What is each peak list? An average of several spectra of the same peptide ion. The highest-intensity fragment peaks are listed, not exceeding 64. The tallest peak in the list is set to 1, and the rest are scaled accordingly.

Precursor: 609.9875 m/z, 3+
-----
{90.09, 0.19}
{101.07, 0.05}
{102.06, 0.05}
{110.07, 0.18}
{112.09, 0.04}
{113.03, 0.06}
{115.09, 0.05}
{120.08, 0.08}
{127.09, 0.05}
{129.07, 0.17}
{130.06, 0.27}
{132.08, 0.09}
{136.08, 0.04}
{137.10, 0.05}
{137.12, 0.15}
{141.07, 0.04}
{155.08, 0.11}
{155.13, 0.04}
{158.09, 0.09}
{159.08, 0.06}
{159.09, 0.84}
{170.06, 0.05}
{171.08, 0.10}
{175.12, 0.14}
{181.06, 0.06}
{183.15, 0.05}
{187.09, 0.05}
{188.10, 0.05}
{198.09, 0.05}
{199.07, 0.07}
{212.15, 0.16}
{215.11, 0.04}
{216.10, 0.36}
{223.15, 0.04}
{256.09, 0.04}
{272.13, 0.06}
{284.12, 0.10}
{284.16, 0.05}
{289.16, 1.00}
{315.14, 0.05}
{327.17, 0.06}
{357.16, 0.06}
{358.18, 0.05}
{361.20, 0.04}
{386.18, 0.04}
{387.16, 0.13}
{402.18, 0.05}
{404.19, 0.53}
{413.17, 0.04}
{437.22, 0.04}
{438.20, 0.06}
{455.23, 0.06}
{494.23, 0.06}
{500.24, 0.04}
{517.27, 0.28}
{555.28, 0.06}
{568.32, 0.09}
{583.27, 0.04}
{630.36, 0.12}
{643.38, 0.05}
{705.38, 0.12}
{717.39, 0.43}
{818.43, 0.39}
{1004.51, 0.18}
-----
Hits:
1) LPGEEGLWQIHLQDGK(+8.01), confident, 98%
Modified residues: a heavy SILAC label on K16
Formula: C76[13C]6H126N20[15N]2O25
Calculated monoisotopic mass: 1826.9406 Da
Explained intensity: 27%
Cleavages seen: 7 of 15
Protein: Cytosine deaminase (codA, P25524)
Fragment ions:
101.07  immonium Q
102.06  immonium E
110.07  immonium H
137.12  y1-H2O+
155.13  y1+
159.09  immonium W
183.15  a2+
212.15  y2+
284.12  internal PGE
327.17  y3+
413.17  internal PGEE
437.22  y4-H2O+
438.20  y4-NH3+
455.23  y4+
494.23  internal HLQD
555.28  a6+
568.32  y5+
583.27  b6+
705.38  y6+

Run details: The sample was taken from Escherichia coli. Acquired with HCD fragmentation.